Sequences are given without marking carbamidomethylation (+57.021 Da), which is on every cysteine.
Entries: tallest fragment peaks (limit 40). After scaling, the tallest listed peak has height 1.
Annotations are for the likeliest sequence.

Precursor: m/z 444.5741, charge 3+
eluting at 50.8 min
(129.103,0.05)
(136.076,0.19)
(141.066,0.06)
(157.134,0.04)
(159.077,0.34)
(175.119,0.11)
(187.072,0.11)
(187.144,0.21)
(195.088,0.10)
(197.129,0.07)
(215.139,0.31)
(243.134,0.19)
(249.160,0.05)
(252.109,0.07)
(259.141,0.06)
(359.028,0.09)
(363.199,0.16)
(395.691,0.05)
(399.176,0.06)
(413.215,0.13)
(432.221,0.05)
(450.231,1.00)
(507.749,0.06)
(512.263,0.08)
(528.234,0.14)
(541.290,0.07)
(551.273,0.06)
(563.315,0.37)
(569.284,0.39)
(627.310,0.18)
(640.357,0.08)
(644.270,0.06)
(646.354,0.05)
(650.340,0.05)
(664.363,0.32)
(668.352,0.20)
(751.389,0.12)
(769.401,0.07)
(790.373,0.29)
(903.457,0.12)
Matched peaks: 175.119 [y(1) +R]; 363.199 [y(3) +ST]; 450.231 [y(4) +S]; 563.315 [y(5) +L]; 664.363 [y(6) +T]; 195.088 [b(2) +GH]; 252.109 [b(3) +G]; 399.176 [b(4) +F]; 512.263 [b(5) +L]; 569.284 [b(6) +G]; 668.352 [b(7) +V]; 769.401 [b(8) +T]; 259.141 [y(2)-NH3]; 432.221 [y(4)-H2O]; 646.354 [y(6)-H2O]; 551.273 [b(6)-H2O]; 650.340 [b(7)-H2O]; 751.389 [b(8)-H2O]; 541.290 [a(6)]; 640.357 [a(7)]; 187.144 [int TL-CO]; 197.129 [int TL-H2O]; 215.139 [int TL]
ID: GHGFLGVTLSSTR
Assignment confidence: confident
Other contenders: none found
Modified residues: none | Share of listed intensity explained: 65% | Neutral mass: 1330.700 Da

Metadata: The sample was sourced from Moorella thermoacetica ATCC 39073. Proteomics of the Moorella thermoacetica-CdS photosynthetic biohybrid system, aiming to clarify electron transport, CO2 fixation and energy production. Proteins extracted with 1% SDS and 8 M urea, sonicated, trypsin digested, C18 spin column cleanup; EASY-nano-LC 1200 coupled to Orbitrap Fusion Lumos, DDA, label-free. Recorded for this sample: strain: ATCC 39073. The peptides come from proteins digested with trypsin. Instrument and fragmentation method: Orbitrap Fusion Lumos, HCD.